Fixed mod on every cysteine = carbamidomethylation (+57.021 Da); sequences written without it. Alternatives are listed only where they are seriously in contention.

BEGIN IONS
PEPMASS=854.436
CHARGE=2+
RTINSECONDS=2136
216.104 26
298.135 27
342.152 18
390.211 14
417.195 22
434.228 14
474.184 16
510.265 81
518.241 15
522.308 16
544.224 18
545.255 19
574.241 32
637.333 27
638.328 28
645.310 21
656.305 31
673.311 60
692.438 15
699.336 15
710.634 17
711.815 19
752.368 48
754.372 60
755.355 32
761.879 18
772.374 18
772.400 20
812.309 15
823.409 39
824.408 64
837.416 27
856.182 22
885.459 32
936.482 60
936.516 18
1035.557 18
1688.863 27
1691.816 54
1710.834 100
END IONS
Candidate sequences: {"VSETQQVLANQTSFR": "99%"}
Modified residues: none; Chemical formula: C72H118N22O26; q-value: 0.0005; Precursor neutral mass: 1706.857 Da
Peak assignments: {"298.135": "b3-H2O+", "417.195": "b4+", "510.265": "y4+", "545.255": "b5+", "637.333": "y11-H2O++", "638.328": "y5+", "673.311": "b6+", "752.368": "y6+", "754.372": "b7-H2O+", "755.355": "b7-NH3+", "772.374": "b7+", "823.409": "y7+", "885.459": "b8+", "936.482": "y8+", "1035.557": "y9+"}

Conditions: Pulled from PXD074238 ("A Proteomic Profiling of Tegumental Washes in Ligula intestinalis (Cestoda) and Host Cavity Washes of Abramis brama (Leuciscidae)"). Washes in PBS with protease inhibitors; SDS lysis, TCEP reduction, chloroacetamide alkylation, S-Trap trypsin digestion; nano-LC on Aurora C18 column, 70-min gradient; timsTOF Pro positive-mode DDA-PASEF. Digestion was done with trypsin. Spectra from timsTOF Pro.